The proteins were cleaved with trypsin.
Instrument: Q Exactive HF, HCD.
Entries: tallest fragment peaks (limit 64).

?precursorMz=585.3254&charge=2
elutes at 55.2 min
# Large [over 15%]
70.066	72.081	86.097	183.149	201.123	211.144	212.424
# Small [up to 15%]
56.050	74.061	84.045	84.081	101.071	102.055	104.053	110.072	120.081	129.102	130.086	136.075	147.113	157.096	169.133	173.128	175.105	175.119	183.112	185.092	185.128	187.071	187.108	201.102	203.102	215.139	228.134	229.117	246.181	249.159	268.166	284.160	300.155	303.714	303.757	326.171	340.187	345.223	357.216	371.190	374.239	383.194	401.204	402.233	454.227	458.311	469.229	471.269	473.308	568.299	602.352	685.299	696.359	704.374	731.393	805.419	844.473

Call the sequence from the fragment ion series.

The neutral mass calculated from the precursor m/z 585.3254 and charge 2+ is 1168.636 Da.

y series, C-terminal residue first, counted from water plus a proton (19.018):
y1 147.113: +128.095 = K
y2 246.181: +99.068 = V
y3 374.239: +128.058 = Q
y4 473.308: +99.069 = V
y5 602.352: +129.044 = E
y6 731.393: +129.041 = E
y7 844.473: +113.080 = L/I
MH+ exceeds the last y ion by 325.17, corresponding to an open gap

Take a proton (1.007) as the start and read the b series from the N-terminus:
b2 229.117: +228.110 = a mass that would fit D + L/I, or E + V, or M + P
b3 326.171: +97.054 = P
b5 568.299: +242.128 = a mass that would fit E + L/I, or K + N

These singly charged ions give only part of the sequence: <228.110>PLEEVQVK. L = Leu or Ile.

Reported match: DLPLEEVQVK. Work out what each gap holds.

DL weighs 228.111, for the gap of 228.110.
Whole peptide: calculated 1168.634 Da, measured 1168.636.

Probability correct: 0.99
Peak assignments:
- 147.113: y1
- 246.181: y2
- 374.239: y3
- 473.308: y4
- 602.352: y5
- 731.393: y6
- 844.473: y7
- 471.269: y8^2
- 229.117: b2
- 326.171: b3
- 568.299: b5
- 129.102: y1-18
- 130.086: y1-17
- 357.216: y3-17
- 201.123: a2
- 183.149: int LP-28
- 211.144: int LP
- 228.134: int VQ
- 340.187: int PLE
- 469.229: int PLEE
- 696.359: int PLEEVQ
- 70.066: immonium P
- 72.081: immonium V
- 84.045: immonium E-18
- 84.081: immonium K-17
- 86.097: immonium L/I
- 101.071: immonium Q
- 102.055: immonium E